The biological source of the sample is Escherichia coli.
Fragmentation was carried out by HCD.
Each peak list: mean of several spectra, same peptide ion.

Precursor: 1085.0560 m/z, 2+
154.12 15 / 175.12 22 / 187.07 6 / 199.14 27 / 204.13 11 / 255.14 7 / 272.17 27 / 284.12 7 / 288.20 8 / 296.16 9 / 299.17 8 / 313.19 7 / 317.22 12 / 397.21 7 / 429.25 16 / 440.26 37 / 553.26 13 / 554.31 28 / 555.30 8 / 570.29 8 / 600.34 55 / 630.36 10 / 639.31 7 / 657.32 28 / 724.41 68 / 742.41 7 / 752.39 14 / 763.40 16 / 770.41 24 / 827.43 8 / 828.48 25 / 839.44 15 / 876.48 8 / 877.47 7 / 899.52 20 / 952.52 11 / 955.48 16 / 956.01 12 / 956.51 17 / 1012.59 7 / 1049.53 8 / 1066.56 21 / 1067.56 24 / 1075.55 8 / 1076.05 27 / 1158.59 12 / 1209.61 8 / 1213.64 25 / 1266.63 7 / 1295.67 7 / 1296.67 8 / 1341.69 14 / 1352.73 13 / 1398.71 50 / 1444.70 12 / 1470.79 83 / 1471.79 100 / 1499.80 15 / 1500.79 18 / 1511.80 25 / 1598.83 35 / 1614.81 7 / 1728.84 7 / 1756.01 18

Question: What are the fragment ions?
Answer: 175.12 -> y1 | 272.17 -> y2 | 440.26 -> y4 | 554.31 -> y5 | 724.41 -> y7 | 839.44 -> y8 | 952.52 -> y9 | 1066.56 -> y10 | 1213.64 -> y11 | 1341.69 -> y12 | 1398.71 -> y13 | 1511.80 -> y14 | 1598.83 -> y15 | 1049.53 -> y19²⁺ | 255.14 -> y2-NH3 | 1076.05 -> prec-H2O²⁺ | 187.07 -> int(AD) | 299.17 -> int(LGQ) | 555.30 -> y5 M+1 | 1067.56 -> y10 M+1

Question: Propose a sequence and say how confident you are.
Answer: {"AADNK(pam)SLGQFNLDGINPAPR": "very strong, 99%"}

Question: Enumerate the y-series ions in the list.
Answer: y1, y2, y4, y5, y7, y8, y9, y10, y11, y12, y13, y14, y15 and y19.